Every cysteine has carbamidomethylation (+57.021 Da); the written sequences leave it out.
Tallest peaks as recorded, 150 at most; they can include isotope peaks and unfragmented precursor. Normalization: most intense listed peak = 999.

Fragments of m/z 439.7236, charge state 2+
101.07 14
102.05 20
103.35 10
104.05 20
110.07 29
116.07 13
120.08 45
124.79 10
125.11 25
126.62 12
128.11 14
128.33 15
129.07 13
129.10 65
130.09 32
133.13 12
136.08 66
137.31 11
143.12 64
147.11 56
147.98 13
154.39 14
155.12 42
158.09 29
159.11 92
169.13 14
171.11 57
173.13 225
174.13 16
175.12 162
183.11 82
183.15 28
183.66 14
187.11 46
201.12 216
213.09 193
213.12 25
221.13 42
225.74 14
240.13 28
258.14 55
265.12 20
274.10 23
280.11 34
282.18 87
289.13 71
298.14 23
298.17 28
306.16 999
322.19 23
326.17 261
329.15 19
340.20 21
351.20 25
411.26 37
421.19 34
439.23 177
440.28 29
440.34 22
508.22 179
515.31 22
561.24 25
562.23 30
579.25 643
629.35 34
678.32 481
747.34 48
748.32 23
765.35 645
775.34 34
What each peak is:
175.12: y1 +R
306.16: y2 +M
421.19: y3 +D
508.22: y4 +S
579.25: y5 +A
678.32: y6 +V
765.35: y7 +S
201.12: b2 +LS
158.09: y1-NH3
289.13: y2-NH3
561.24: y5-H2O
562.23: y5-NH3
747.34: y7-H2O
748.32: y7-NH3
183.11: b2-H2O
282.18: b3-H2O
173.13: a2
143.12: internal-VA-CO
159.11: internal-SV-CO
171.11: internal-VA
187.11: internal-SV
240.13: internal-SVA-H2O
258.14: internal-SVA
274.10: internal-ASD
104.05: immonium M
174.13: a2 isotope
Candidates: {"LSVASDMR": "99%"}
PTMs: none
Formula: C35H63N11O13S
Mass error: -0.1 ppm
Bonds covered: 7 of 7
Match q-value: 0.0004
Precursor neutral mass: 877.433 Da

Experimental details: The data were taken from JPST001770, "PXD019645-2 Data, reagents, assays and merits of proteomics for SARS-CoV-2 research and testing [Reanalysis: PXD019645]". The proteins were cleaved with trypsin. MS used: Orbitrap Fusion Lumos.